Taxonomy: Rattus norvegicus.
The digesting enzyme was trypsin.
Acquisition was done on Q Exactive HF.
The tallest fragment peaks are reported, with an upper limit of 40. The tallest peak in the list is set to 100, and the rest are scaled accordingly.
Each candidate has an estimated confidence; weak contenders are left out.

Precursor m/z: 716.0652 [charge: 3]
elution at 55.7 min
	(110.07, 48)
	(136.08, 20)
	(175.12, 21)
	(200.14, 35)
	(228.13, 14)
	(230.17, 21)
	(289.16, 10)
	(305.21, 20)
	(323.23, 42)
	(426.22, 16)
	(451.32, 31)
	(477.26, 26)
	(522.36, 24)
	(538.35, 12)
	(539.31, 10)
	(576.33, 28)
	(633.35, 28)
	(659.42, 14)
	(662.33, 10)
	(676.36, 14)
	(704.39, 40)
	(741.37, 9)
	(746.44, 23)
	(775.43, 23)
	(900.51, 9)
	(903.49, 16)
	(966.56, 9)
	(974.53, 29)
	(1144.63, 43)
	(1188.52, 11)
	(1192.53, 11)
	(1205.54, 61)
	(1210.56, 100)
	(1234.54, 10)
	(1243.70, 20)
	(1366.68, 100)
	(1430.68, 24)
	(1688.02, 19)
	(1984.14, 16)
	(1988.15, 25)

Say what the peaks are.
175.12	y1 +R
289.16	y3 +GG
426.22	y4 +H
539.31	y5 +L
676.36	y6 +H
974.53	y9 +GQL
1144.63	y11 +GL
1243.70	y12 +V
477.26	b2 +(+304.21)-GD
576.33	b3 +V
704.39	b4 +Q
775.43	b5 +A
903.49	b6 +Q
228.13	int GLG
110.07	immonium H
305.21	intact tag

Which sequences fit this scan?
(+304.21)-GDVQAQVGLGQLHLHGGR (prob. 0.99)

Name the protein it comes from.
Protein sel-1 homolog 1 (Sel1l, Q80Z70), residues 371 to 388; it is shared, with other genes numbering 1.